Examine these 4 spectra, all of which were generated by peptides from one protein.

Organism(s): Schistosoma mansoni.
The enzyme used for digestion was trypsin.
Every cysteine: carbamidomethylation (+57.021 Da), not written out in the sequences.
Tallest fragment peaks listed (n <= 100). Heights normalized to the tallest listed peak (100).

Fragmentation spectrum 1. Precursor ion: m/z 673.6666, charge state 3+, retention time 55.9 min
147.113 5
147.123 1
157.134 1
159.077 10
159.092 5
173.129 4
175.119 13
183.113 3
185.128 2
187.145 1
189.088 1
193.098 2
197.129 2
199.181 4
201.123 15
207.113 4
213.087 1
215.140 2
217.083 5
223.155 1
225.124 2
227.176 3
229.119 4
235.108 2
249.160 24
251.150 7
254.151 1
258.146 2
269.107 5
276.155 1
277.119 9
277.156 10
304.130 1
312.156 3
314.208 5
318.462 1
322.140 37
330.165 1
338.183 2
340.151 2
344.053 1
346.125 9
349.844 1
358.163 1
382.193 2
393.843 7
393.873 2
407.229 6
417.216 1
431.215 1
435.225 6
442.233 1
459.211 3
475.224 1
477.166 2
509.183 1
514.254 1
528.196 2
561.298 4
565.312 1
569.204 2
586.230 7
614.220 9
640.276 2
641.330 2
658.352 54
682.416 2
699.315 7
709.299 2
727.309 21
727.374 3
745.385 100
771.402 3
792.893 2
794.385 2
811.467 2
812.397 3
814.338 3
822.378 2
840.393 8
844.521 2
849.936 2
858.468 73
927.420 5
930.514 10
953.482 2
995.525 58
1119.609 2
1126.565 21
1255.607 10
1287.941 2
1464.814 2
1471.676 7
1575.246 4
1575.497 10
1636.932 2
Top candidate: SAYLLSEEMHLSPSGLER
Reliability: 99%
Ion assignments:
m/z 159.077: b2
m/z 173.129: internal LS-CO
m/z 175.119: y1
m/z 183.113: internal LS-H2O
m/z 189.088: internal SE-CO
m/z 199.181: internal LL-CO
m/z 201.123: internal LS
m/z 207.113: internal AY-CO
m/z 217.083: internal SE
m/z 223.155: internal HL-CO
m/z 227.176: internal LL
m/z 235.108: internal AY
m/z 249.160: internal YL-CO
m/z 251.150: internal HL
m/z 258.146: internal SGL
m/z 269.107: internal MH
m/z 277.156: internal YL
m/z 304.130: b3-H2O
m/z 312.156: internal LSE-H2O
m/z 314.208: internal LLS
m/z 322.140: b3
m/z 330.165: internal LSE
m/z 338.183: internal HLS
m/z 346.125: internal SEE
m/z 382.193: internal MHL
m/z 407.229: a4
m/z 417.216: b4-H2O
m/z 435.225: b4
m/z 459.211: internal LSEE
m/z 477.166: internal SEEM
m/z 561.298: y5
m/z 641.330: y6-NH3
m/z 658.352: y6
m/z 727.374: y7-H2O
m/z 745.385: y7
m/z 792.893: y14++
m/z 858.468: y8
m/z 995.525: y9
m/z 1126.565: y10
m/z 1255.607: y11
m/z 1471.676: y13

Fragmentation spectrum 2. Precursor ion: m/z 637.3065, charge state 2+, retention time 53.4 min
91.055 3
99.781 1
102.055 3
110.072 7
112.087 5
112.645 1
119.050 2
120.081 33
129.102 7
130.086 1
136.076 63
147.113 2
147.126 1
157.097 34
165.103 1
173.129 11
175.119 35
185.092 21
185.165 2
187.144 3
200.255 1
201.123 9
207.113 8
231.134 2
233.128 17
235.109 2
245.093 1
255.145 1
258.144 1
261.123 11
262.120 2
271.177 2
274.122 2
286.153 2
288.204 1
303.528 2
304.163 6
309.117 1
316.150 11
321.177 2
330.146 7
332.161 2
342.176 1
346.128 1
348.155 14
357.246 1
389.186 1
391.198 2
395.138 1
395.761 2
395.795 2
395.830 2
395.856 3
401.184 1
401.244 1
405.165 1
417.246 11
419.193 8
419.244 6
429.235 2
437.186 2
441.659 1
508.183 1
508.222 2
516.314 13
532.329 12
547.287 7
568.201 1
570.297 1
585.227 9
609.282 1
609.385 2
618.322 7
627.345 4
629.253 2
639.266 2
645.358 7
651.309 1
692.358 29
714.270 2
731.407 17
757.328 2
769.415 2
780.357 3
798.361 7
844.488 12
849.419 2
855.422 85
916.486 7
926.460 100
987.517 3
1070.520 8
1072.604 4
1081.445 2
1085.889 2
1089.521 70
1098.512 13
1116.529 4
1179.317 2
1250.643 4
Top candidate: SPYAYCLMIR
Reliability: 99%
Ion assignments:
m/z 112.087: Imm-R-NH3
m/z 136.076: Imm-Y
m/z 157.097: a2
m/z 175.119: y1
m/z 185.092: b2
m/z 207.113: internal YA-CO
m/z 233.128: internal PY-CO
m/z 235.109: internal YA
m/z 261.123: internal PY
m/z 271.177: y2-NH3
m/z 274.122: internal CL
m/z 288.204: y2
m/z 330.146: b3-H2O
m/z 332.161: internal PYA
m/z 348.155: b3
m/z 391.198: a4
m/z 395.138: internal AYC
m/z 401.184: b4-H2O
m/z 405.165: internal CLM
m/z 419.193: b4
m/z 419.244: y3
m/z 437.186: internal YCL
m/z 508.222: internal AYCL
m/z 532.329: y4
m/z 692.358: y5
m/z 855.422: y6
m/z 926.460: y7
m/z 1089.521: y8

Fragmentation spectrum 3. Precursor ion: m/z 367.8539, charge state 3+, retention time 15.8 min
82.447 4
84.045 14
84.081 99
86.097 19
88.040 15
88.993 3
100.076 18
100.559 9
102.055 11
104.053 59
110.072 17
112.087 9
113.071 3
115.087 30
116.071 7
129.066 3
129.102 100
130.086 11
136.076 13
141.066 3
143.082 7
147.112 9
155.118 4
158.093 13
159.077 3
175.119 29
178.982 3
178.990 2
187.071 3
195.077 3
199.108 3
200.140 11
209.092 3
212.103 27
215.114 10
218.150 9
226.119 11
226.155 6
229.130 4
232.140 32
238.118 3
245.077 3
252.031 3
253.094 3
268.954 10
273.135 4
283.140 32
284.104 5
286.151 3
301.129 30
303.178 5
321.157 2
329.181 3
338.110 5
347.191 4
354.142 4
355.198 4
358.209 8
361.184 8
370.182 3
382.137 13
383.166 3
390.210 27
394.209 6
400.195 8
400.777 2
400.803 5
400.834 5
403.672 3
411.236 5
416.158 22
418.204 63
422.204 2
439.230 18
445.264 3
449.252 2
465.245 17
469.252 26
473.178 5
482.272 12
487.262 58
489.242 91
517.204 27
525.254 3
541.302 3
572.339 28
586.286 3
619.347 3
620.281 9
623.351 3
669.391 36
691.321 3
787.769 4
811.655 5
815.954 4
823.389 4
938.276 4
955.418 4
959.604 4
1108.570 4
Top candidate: AKPNAMAGEGR
Reliability: 99%
Ion assignments:
m/z 84.045: Imm-E-H2O
m/z 84.081: Imm-K-NH3
m/z 102.055: Imm-E
m/z 104.053: Imm-M
m/z 112.087: Imm-R-NH3
m/z 158.093: y1-NH3
m/z 175.119: y1
m/z 200.140: b2
m/z 215.114: y2-NH3
m/z 232.140: y2
m/z 283.140: internal PNA
m/z 361.184: y3
m/z 394.209: b4-NH3
m/z 400.195: y4-H2O
m/z 411.236: b4
m/z 418.204: y4
m/z 465.245: b5-NH3
m/z 482.272: b5
m/z 489.242: y5
m/z 620.281: y6
m/z 691.321: y7
Likely co-fragmented peptide: YHDTPPSQR (3+), giving b2 301.129, y2 303.178, y3 390.210, b3 416.158, y4 487.262, b4 517.204

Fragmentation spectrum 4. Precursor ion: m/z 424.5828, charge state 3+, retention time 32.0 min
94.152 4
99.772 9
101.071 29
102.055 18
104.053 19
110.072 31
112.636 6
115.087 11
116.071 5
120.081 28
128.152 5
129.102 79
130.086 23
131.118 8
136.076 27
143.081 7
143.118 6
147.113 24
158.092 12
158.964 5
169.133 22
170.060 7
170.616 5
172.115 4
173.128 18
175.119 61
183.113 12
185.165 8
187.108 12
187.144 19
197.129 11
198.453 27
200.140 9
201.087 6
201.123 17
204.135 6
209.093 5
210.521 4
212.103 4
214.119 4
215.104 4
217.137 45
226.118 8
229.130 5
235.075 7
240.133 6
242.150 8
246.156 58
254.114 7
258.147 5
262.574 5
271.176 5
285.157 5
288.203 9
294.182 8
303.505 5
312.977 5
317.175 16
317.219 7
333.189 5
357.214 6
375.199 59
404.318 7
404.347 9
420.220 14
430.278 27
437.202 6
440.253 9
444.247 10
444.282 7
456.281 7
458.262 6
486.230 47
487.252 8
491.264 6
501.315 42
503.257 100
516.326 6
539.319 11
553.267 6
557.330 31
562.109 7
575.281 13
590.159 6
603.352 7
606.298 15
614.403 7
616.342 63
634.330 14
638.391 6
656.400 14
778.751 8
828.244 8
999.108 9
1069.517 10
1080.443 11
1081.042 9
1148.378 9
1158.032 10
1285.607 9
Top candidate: LDKTVVLQEAR
Reliability: 99%
Ion assignments:
m/z 101.071: Imm-Q
m/z 102.055: Imm-E
m/z 158.092: y1-NH3
m/z 175.119: y1
m/z 201.123: a2
m/z 229.130: y2-NH3
m/z 246.156: y2
m/z 357.214: b3
m/z 375.199: y3
m/z 440.253: b4-H2O
m/z 444.247: internal DKTV
m/z 458.262: b4
m/z 486.230: y4-NH3
m/z 503.257: y4
m/z 539.319: b5-H2O
m/z 557.330: b5
m/z 616.342: y5
m/z 638.391: b6-H2O
m/z 656.400: b6

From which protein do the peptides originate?
Coatomer subunit gamma (G4V6J3).

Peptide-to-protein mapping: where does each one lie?
LDKTVVLQEAR (28-38), SPYAYCLMIR (231-240), SAYLLSEEMHLSPSGLER (550-567), AKPNAMAGEGR (613-623).

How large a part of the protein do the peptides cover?
A total of 50 of 908 residues (6%).